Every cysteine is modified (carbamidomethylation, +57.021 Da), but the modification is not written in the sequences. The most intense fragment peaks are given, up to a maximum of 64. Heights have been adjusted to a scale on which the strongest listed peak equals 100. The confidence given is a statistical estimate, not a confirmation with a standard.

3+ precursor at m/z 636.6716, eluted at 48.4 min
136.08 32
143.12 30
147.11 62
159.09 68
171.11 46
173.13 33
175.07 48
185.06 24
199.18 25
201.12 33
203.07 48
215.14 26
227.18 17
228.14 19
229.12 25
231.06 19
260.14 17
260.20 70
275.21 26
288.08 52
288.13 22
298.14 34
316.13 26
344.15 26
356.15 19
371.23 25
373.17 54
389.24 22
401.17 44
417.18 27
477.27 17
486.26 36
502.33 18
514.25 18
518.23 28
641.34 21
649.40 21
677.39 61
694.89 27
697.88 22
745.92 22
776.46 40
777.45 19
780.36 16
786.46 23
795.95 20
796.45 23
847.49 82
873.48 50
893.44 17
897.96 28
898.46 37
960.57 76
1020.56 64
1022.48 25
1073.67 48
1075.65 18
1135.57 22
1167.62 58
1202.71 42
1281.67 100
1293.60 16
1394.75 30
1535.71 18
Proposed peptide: IGN[Deamidated]DLLNFFSHFIELK
Assignment confidence: 0.95
Other candidates: -
Mods: deamidation on N3
Formula: C91H134N20O25
Calculated mass: 1906.9829 Da
Precursor mass error: +5.3 ppm
Intensity explained: 43%
From protein: Apolipoprotein A-II (APOA2, P83704)
Protein positions: 56-71
Precursor neutral mass: 1906.993 Da
Order not fixed by the main ion series: N3-D4, I13-E14
Labelled peaks: 147.11 [y1] | 260.20 [y2] | 502.33 [y4] | 649.40 [y5] | 786.46 [y6] | 873.48 [y7] | 1020.56 [y8] | 1167.62 [y9] | 1281.67 [y10] | 641.34 [y10(2+)] | 1394.75 [y11] | 697.88 [y11(2+)] | 897.96 [y15(2+)] | 171.11 [b2] | 401.17 [b4] | 514.25 [b5] | 371.23 [y3-H2O] | 143.12 [a2] | 373.17 [a4] | 486.26 [a5] | 288.08 [internal GN[Deamidated]D] | 344.15 [internal N[Deamidated]DL] | 898.46 [y15(2+) M+1]

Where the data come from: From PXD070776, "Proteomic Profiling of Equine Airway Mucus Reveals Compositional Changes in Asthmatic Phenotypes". The sample is from Equus caballus. Digestion enzyme: trypsin. The instrument in this experiment was Q Exactive HF; ions were fragmented by HCD.